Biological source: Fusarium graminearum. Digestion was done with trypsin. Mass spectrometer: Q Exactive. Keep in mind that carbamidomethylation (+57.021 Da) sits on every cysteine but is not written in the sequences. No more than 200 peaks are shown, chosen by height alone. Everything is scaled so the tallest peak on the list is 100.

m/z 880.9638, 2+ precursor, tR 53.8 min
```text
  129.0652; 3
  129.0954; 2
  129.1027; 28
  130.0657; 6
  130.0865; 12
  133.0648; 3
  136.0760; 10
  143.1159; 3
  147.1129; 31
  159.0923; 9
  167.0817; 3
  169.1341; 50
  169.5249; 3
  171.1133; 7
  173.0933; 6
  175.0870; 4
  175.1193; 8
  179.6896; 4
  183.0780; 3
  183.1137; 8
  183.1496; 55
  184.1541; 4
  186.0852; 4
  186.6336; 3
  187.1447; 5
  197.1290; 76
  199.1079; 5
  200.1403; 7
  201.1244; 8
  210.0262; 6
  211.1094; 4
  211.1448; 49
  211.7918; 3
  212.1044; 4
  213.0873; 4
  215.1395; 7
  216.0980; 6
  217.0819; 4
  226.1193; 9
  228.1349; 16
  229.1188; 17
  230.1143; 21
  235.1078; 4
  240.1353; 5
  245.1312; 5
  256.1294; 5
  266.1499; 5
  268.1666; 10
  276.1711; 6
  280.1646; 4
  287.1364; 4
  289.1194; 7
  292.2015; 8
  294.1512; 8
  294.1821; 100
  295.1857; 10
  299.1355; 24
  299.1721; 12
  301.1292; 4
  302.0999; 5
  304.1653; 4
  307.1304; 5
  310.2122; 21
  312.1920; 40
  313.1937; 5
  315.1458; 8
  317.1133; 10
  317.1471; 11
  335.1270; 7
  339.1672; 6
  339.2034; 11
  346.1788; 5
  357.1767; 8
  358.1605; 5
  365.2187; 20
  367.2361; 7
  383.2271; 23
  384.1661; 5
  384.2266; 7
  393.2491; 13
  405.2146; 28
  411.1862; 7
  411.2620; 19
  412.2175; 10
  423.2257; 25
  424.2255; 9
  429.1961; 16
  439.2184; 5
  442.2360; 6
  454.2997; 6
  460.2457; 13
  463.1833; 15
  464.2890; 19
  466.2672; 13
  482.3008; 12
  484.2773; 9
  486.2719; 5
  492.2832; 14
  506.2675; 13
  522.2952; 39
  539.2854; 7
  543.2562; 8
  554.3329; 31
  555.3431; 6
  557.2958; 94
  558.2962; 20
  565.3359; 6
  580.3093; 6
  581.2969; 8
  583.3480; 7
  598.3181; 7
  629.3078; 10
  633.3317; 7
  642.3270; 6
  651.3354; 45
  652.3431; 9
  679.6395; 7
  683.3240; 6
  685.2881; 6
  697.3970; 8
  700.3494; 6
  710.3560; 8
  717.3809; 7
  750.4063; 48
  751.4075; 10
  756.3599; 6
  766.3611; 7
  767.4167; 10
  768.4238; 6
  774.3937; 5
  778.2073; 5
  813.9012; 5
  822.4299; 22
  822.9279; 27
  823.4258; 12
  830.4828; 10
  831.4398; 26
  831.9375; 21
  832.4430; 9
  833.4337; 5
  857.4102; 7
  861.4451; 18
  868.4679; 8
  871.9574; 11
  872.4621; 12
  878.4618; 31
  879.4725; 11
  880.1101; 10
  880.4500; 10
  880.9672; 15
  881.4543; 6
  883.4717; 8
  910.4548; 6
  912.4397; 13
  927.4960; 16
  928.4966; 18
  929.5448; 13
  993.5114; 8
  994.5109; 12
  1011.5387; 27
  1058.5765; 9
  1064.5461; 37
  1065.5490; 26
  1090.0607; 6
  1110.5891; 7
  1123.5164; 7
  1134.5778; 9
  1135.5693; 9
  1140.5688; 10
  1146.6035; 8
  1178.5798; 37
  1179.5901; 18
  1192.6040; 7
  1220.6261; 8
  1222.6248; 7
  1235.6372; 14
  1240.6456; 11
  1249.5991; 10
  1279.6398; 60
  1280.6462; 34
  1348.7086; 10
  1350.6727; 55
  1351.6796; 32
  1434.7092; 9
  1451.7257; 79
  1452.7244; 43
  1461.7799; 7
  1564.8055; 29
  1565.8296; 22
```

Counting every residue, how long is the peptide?
Residues: 15.

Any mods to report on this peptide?
No, nothing to report.

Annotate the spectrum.
y1-H2O+	129.1027
y1-NH3+	130.0865
y1+	147.1129
W immonium	159.0923
a2+	169.1341
int. TA	173.0933
int. PL-CO	183.1496
int. PL-CO iso1	184.1541
int. LT-CO	187.1447
b2+	197.1290
int. QV-CO	200.1403
int. VE-CO	201.1244
int. VE-H2O	211.1094
int. PL	211.1448
int. LT	215.1395
int. TN	216.0980
int. QV	228.1349
int. VE	229.1188
y2-H2O+	276.1711
int. ATN	287.1364
b3-H2O+	292.2015
y2+	294.1821
y2+ iso1	295.1857
int. NW	301.1292
b3+	310.2122
int. PLT	312.1920
int. PLT iso1	313.1937
int. WQ	315.1458
int. QVE-H2O	339.1672
int. QVE	357.1767
int. EVE	358.1605
b4-H2O+	393.2491
y3-H2O+	405.2146
b4+	411.2620
y3+	423.2257
y3+ iso1	424.2255
b5-H2O+	464.2890
b5+	482.3008
int. PLTAT	484.2773
y4+	522.2952
int. WQVE	543.2562
b6-H2O+	565.3359
b6+	583.3480
int. PLTATN	598.3181
y5-H2O+	633.3317
y5+	651.3354
y5+ iso1	652.3431
b7+	697.3970
y6+	750.4063
y6+ iso1	751.4075
y13-NH3++	774.3937
y14-H2O++	822.4299
y14-NH3++	822.9279
y14-NH3++ iso1	823.4258
y14++	831.4398
y14++ iso1	831.9375
y14++ iso2	832.4430
y7-NH3+	861.4451
prec-H2O++	871.9574
prec-H2O++ iso1	872.4621
y7+	878.4618
y7+ iso1	879.4725
prec++	880.9672
b8+	883.4717
b9-H2O+	993.5114
b9-NH3+	994.5109
b9+	1011.5387
y8+	1064.5461
y8+ iso1	1065.5490
b10+	1110.5891
y9+	1178.5798
y9+ iso1	1179.5901
b11-NH3+	1222.6248
y10+	1279.6398
y10+ iso1	1280.6462
y11+	1350.6727
y11+ iso1	1351.6796
y12-NH3+	1434.7092
y12+	1451.7257
y12+ iso1	1452.7244
y13+	1564.8055

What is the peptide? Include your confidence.
VPLTATNWQVEVEFK - 99%